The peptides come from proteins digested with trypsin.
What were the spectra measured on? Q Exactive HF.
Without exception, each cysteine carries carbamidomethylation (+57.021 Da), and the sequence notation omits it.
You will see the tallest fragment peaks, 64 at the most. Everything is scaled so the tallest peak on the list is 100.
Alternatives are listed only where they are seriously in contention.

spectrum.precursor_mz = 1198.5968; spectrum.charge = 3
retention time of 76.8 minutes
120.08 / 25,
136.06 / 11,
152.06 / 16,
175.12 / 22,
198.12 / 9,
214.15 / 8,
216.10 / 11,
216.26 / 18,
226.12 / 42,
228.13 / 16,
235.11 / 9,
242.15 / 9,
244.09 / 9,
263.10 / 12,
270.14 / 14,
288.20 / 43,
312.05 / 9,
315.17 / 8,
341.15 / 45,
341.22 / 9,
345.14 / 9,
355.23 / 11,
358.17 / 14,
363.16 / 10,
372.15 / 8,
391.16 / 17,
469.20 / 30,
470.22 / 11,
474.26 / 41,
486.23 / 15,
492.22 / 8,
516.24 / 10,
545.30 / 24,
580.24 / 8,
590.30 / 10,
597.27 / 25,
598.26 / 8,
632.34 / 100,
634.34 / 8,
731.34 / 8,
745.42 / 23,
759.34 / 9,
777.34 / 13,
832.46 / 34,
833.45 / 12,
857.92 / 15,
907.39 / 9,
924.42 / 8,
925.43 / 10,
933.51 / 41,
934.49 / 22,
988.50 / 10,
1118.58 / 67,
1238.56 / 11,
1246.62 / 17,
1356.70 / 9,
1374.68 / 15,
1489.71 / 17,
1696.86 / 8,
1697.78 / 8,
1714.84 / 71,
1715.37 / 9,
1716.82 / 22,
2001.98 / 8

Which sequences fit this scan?
FDQTN[Deamidated]GIFSQVQLISSLPQDQQGQTSISAGEIR (probable)

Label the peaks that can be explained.
120.08 Imm-F, 175.12 y1, 198.12 PQ-CO internal, 214.15 QL-CO internal, 216.10 SQ internal, 226.12 PQ internal, 228.13 QV internal, 235.11 a2, 242.15 QL internal, 244.09 DQ internal, 263.10 b2, 288.20 y2, 315.17 SQV internal, 341.15 PQD internal, 341.22 VQL internal, 355.23 QLI internal, 363.16 a3, 372.15 QDQ internal, 391.16 b3, 469.20 PQDQ internal, 474.26 y4, 492.22 b4, 545.30 y5, 597.27 PQDQQ internal, 632.34 y6, 745.42 y7, 759.34 b7-H2O, 777.34 b7, 832.46 y8, 857.92 y16²⁺, 907.39 b8-NH3, 924.42 b8, 933.51 y9, 1118.58 y11, 1238.56 b11, 1246.62 y12, 1356.70 y13-H2O, 1374.68 y13, 1489.71 y14, 1697.78 y16-NH3, 1714.84 y16, 1715.37 y32-NH3²⁺, 2001.98 y19

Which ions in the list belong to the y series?
y1, y2, y4, y5, y6, y7, y8, y9, y11, y12, y13, y14, y16 and y19.

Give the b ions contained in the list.
b2, b3, b4, b7, b8 and b11.

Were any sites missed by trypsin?
Zero.

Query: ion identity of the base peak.
m/z 632.34 is identified as y6, representing the last 6 residues (SAGEIR), charge 1+.